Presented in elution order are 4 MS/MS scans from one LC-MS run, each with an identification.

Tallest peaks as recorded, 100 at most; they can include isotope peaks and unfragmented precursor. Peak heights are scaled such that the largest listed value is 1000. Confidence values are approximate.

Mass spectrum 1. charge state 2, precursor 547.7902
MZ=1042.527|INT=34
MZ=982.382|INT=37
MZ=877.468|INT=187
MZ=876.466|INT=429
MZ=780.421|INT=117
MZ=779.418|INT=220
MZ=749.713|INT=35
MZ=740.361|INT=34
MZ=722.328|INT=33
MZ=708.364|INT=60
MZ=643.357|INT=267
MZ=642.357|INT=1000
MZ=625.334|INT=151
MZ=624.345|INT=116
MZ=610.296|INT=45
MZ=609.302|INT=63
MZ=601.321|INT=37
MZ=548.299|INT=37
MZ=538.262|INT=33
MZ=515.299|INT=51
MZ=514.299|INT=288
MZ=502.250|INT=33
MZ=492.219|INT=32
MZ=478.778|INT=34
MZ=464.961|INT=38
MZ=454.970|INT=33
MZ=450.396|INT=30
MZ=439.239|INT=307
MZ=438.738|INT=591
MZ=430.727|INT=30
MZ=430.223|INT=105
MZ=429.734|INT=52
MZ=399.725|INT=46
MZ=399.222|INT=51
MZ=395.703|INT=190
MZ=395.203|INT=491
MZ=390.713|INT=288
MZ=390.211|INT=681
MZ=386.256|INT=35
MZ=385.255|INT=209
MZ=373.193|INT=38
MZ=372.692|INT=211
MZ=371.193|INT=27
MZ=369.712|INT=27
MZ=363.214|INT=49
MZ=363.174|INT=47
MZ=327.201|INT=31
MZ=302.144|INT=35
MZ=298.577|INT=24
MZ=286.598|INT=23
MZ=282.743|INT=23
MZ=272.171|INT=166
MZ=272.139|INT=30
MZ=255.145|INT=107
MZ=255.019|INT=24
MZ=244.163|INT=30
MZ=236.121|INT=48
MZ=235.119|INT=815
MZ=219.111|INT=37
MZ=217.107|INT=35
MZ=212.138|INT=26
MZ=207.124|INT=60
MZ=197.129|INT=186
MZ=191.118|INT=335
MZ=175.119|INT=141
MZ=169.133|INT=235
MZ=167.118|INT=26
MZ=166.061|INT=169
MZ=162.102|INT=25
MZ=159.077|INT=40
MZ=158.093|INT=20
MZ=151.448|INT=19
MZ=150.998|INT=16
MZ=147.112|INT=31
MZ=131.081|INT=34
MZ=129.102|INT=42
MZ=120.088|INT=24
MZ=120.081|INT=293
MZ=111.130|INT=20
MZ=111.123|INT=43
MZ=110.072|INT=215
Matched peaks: 175.119 -> y1 +R, 272.171 -> y2 +P, 385.255 -> y3 +L, 514.299 -> y4 +E, 642.357 -> y5 +Q, 779.418 -> y6 +H, 390.211 -> y6++, 876.466 -> y7 +P, 438.738 -> y7++, 219.111 -> b2 +AF, 158.093 -> y1-NH3, 255.145 -> y2-NH3, 624.345 -> y5-H2O, 625.334 -> y5-NH3, 429.734 -> y7-H2O++, 430.223 -> y7-NH3++, 191.118 -> a2, 207.124 -> int PH-CO, 235.119 -> int PH, 371.193 -> int QEL, 492.219 -> int PHQE, 110.072 -> immonium H, 120.081 -> immonium F, 236.121 -> int PH iso1, 386.256 -> y3 iso1, 390.713 -> y6++ iso1, 430.727 -> y7-NH3++ iso1, 439.239 -> y7++ iso1, 515.299 -> y4 iso1, 643.357 -> y5 iso1, 780.421 -> y6 iso1, 877.468 -> y7 iso1
Putative peptide: AFPHQELPR, firm, 99%
Molecular formula: C50H75N15O13 | Bond coverage: 7 of 8

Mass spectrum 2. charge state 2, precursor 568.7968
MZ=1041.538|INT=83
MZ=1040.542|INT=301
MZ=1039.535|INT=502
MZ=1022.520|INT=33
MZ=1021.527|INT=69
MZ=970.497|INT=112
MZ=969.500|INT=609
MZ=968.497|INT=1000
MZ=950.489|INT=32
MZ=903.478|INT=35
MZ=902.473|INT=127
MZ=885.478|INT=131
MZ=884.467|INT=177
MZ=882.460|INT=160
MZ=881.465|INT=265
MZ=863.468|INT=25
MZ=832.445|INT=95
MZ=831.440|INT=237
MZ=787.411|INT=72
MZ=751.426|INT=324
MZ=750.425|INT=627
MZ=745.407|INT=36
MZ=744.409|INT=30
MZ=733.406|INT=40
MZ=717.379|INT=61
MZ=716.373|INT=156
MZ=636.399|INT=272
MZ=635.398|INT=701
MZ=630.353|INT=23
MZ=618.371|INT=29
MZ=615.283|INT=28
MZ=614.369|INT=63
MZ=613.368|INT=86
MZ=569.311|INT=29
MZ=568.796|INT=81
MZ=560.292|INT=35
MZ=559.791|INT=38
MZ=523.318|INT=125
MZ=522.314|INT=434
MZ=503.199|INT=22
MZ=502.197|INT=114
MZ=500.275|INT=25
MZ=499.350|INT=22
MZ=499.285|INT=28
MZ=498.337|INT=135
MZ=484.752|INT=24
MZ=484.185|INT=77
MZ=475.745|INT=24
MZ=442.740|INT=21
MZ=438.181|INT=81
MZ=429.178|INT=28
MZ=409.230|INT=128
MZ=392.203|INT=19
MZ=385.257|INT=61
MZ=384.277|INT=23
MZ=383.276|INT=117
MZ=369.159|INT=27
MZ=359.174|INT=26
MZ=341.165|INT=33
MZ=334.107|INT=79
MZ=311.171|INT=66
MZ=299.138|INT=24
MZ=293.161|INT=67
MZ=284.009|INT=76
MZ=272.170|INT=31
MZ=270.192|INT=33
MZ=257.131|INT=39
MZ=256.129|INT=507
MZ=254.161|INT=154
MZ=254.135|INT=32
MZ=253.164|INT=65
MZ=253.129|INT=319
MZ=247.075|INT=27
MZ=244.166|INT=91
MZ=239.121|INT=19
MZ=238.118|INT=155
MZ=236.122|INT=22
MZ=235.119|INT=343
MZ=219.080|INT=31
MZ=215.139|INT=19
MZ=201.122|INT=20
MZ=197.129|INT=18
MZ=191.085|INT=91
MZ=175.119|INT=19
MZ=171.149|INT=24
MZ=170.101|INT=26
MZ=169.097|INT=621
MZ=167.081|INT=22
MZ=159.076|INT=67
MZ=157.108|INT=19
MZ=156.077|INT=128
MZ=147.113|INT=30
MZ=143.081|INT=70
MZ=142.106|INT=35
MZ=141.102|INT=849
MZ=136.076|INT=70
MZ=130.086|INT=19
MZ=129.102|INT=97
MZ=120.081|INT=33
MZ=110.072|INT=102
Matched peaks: 156.077 -> y1 +H, 253.129 -> y2 +P, 409.230 -> y3 +R, 522.314 -> y4 +L, 635.398 -> y5 +L, 750.425 -> y6 +D, 881.465 -> y7 +M, 968.497 -> y8 +S, 484.752 -> y8++, 1039.535 -> y9 +A, 169.097 -> b2 +PA, 256.129 -> b3 +S, 502.197 -> b5 +MD, 615.283 -> b6 +L, 884.467 -> b8 +LR, 442.740 -> b8++, 235.119 -> y2-H2O, 392.203 -> y3-NH3, 618.371 -> y5-NH3, 733.406 -> y6-NH3, 950.489 -> y8-H2O, 475.745 -> y8-H2O++, 1021.527 -> y9-H2O, 238.118 -> b3-H2O, 369.159 -> b4-H2O, 484.185 -> b5-H2O, 141.102 -> a2, 559.791 -> parent-H2O++, 568.796 -> parent++, 159.076 -> int AS, 191.085 -> int SM-CO, 219.080 -> int SM, 247.075 -> int MD, 254.161 -> int RP, 270.192 -> int LR, 334.107 -> int SMD, 383.276 -> int LLR, 110.072 -> immonium H, 142.106 -> a2 iso1, 170.101 -> b2 iso1, 236.122 -> y2-H2O iso1, 239.121 -> b3-H2O iso1, 254.135 -> y2 iso1, 257.131 -> b3 iso1, 384.277 -> int LLR iso1, 503.199 -> b5 iso1, 523.318 -> y4 iso1, 560.292 -> parent-H2O++ iso1, 636.399 -> y5 iso1, 751.426 -> y6 iso1, 885.478 -> b8 iso1, 969.500 -> y8 iso1, 970.497 -> y8 iso2, 1040.542 -> y9 iso1, 1041.538 -> y9 iso2
Putative peptide: PASMDLLRPH, firm, 99%
Molecular formula: C49H81N15O14S | Bond coverage: 9 of 9

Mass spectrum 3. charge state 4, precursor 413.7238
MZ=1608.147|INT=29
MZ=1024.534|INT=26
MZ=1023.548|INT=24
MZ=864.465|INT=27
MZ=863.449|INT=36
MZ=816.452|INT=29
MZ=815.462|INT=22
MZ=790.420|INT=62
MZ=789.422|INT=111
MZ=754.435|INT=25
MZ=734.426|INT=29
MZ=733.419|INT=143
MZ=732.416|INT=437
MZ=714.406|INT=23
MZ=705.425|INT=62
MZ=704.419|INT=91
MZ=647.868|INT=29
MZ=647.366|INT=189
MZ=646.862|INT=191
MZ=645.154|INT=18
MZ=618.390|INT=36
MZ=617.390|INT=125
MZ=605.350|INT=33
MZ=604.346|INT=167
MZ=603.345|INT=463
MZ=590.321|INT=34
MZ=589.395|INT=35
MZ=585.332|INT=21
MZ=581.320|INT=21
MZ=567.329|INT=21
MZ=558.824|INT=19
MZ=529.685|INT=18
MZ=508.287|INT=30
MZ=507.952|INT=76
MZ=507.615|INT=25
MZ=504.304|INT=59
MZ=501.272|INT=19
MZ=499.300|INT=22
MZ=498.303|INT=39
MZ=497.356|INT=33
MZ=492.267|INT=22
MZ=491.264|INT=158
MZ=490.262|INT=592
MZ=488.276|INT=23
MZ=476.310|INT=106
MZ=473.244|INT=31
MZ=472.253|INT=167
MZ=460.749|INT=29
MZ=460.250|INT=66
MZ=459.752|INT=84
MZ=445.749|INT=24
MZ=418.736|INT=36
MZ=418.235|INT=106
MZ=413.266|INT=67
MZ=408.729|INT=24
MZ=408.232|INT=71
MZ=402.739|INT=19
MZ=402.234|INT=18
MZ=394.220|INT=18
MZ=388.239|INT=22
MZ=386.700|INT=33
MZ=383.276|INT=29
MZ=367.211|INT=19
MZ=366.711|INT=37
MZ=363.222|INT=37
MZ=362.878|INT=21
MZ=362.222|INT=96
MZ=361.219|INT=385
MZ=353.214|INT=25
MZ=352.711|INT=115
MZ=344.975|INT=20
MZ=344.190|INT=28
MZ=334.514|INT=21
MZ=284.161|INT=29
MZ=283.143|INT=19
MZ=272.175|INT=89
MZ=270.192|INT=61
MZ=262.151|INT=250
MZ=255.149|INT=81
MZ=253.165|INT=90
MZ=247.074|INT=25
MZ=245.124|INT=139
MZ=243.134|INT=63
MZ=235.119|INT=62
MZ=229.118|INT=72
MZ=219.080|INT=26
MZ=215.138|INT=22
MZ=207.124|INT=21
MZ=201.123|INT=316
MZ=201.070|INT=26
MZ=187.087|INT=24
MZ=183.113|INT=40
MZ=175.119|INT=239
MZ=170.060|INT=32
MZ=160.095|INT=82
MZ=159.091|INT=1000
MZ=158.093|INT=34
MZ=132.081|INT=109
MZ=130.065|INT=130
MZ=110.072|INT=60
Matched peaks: 175.119 -> y1 +R, 262.151 -> y2 +S, 361.219 -> y3 +V, 490.262 -> y4 +E, 603.345 -> y5 +L, 789.422 -> y6 +W, 590.321 -> y9++ +RPH, 646.862 -> y10++ +L, 507.615 -> y12+++ +DL, 247.074 -> b2 +MD, 473.244 -> b4 +LL, 863.449 -> b7 +RPH, 158.093 -> y1-NH3, 245.124 -> y2-NH3, 344.190 -> y3-NH3, 472.253 -> y4-H2O, 585.332 -> y5-H2O, 386.700 -> y6-NH3++, 581.320 -> y9-H2O++, 219.080 -> a2, 201.123 -> int DL-CO, 207.124 -> int PH-CO, 215.138 -> int LE-CO, 229.118 -> int DL, 235.119 -> int PH, 243.134 -> int LE, 270.192 -> int LR, 383.276 -> int LLR, 498.303 -> int DLLR, 504.304 -> int LRPH, 110.072 -> immonium H, 159.091 -> immonium W, 160.095 -> immonium W iso1, 362.222 -> y3 iso1, 363.222 -> y3 iso2, 491.264 -> y4 iso1, 492.267 -> y4 iso2, 604.346 -> y5 iso1, 605.350 -> y5 iso2, 647.366 -> y10++ iso1, 647.868 -> y10++ iso2, 790.420 -> y6 iso1
Putative peptide: MDLLRPHWLEVSR, firm, 99%
Molecular formula: C74H118N22O19S | Bond coverage: 10 of 12

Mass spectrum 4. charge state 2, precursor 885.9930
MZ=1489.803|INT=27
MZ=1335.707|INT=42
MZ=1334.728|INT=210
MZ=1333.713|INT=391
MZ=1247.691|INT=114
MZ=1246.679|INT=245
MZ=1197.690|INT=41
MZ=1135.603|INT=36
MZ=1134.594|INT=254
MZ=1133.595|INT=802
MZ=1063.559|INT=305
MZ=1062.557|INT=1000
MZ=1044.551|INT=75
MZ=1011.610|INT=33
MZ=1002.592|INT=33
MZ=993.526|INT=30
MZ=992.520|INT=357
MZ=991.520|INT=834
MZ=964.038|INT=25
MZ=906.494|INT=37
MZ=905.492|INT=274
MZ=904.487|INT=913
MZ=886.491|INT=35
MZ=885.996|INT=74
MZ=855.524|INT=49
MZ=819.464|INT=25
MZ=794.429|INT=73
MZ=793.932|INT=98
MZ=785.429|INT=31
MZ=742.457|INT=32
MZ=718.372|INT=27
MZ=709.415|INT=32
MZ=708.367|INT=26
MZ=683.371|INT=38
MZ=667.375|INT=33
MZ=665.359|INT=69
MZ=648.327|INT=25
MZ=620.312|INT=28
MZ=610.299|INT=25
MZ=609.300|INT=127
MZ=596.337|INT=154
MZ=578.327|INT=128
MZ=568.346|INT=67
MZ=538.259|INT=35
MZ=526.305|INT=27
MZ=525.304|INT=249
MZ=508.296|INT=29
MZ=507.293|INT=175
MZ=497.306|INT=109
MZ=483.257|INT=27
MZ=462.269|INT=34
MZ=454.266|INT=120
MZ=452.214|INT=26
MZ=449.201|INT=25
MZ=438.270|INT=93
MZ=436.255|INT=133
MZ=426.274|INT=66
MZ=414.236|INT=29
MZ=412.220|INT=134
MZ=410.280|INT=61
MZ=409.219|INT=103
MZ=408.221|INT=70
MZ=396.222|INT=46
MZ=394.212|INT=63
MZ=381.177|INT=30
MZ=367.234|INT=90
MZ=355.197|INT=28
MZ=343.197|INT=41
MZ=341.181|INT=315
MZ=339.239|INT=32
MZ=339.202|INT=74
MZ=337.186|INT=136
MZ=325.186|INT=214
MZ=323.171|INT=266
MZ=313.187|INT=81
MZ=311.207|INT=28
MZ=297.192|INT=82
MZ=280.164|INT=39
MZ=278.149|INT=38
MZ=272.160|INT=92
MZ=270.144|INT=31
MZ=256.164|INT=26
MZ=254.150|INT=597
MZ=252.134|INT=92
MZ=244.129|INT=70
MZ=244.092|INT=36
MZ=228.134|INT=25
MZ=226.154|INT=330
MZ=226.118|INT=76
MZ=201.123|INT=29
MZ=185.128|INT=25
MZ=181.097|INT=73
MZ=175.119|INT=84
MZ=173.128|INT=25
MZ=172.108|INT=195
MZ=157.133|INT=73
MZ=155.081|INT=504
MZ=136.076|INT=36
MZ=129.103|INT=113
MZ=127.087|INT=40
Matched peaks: 175.119 -> y1 +R, 409.219 -> y3 +YA, 538.259 -> y4 +E, 609.300 -> y5 +A, 708.367 -> y6 +V, 904.487 -> y8 +PV, 991.520 -> y9 +S, 1062.557 -> y10 +A, 1133.595 -> y11 +A, 1246.679 -> y12 +L, 1333.713 -> y13 +S, 1489.803 -> y15 +GV, 793.932 -> y16++ +P, 185.128 -> b2 +AL, 339.202 -> b4 +PG, 438.270 -> b5 +V, 525.304 -> b6 +S, 709.415 -> b8 +LA, 1044.551 -> y10-H2O, 507.293 -> b6-H2O, 157.133 -> a2, 311.207 -> a4, 497.306 -> a6, 885.996 -> parent++, 127.087 -> int PG-CO, 155.081 -> int PG, 173.128 -> int SL-CO, 201.123 -> int SL, 226.118 -> int GVS-H2O, 244.129 -> int GVS, 254.150 -> int PGV, 256.164 -> int LAA, 272.160 -> int SLA, 341.181 -> int PGVS, 343.197 -> int SLAA, 355.197 -> int ASPV, 367.234 -> int LPGV, 454.266 -> int PGVSL, 136.076 -> immonium Y, 508.296 -> b6-H2O iso1, 526.305 -> b6 iso1, 610.299 -> y5 iso1, 794.429 -> y16++ iso1, 886.491 -> parent++ iso1, 905.492 -> y8 iso1, 906.494 -> y8 iso2, 992.520 -> y9 iso1, 993.526 -> y9 iso2, 1063.559 -> y10 iso1, 1134.594 -> y11 iso1, 1135.603 -> y11 iso2, 1247.691 -> y12 iso1, 1334.728 -> y13 iso1
Putative peptide: ALPGVSLAASPVVAEYAR, firm, 99%
Molecular formula: C80H131N21O24 | Bond coverage: 14 of 17

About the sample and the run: The sample derives from Homo sapiens. These are HCD spectra.